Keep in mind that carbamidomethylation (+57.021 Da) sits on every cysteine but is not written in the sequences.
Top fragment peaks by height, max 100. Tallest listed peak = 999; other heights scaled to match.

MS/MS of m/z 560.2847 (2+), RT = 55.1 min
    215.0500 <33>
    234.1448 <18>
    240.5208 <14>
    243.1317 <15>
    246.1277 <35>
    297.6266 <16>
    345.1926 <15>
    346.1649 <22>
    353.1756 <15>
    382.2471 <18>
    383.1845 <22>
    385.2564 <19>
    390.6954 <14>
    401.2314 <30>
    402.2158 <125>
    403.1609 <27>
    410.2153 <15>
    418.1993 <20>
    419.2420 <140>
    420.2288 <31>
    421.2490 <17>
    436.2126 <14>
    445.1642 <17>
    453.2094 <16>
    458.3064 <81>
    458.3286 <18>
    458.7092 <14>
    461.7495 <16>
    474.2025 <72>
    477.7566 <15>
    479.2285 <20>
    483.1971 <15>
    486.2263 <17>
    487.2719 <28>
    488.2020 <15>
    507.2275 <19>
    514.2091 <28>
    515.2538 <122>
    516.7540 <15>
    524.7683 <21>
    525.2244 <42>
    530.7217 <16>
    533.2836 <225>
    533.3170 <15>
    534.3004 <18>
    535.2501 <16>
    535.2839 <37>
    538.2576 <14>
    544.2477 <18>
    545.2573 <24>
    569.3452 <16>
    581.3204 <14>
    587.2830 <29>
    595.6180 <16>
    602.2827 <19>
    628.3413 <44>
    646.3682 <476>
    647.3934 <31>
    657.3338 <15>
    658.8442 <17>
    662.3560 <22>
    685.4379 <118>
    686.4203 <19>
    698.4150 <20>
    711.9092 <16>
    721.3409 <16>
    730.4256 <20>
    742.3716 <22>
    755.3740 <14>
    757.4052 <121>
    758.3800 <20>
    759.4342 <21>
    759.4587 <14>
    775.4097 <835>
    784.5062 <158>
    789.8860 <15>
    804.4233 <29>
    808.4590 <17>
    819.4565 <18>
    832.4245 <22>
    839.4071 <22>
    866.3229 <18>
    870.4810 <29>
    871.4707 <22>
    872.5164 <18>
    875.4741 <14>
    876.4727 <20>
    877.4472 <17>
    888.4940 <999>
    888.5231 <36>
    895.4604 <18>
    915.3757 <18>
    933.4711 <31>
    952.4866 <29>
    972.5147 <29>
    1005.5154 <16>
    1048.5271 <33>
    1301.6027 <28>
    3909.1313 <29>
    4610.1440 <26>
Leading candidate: ACLELNPFR
Chance of being right: 99%
Precursor mass error: +0.5 ppm; Intensity explained: 60%
Peak identities: 401.2314 [y3-H2O], 402.2158 [y3-NH3], 419.2420 [y3], 474.2025 [b4], 524.7683 [y8^2], 533.2836 [y4], 587.2830 [b5], 646.3682 [y5], 757.4052 [y6-H2O], 758.3800 [y6-NH3], 775.4097 [y6], 870.4810 [y7-H2O], 871.4707 [y7-NH3], 888.4940 [y7], 1048.5271 [y8]

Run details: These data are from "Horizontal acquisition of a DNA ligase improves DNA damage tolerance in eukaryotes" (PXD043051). The sample was obtained from Adineta vaga. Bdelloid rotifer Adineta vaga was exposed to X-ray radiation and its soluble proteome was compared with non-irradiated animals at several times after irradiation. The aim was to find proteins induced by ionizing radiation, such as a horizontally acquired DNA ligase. Sample conditions: material: whole animal soluble protein extract. Digestion of the proteins employed trypsin. For these measurements the instrument was timsTOF Pro.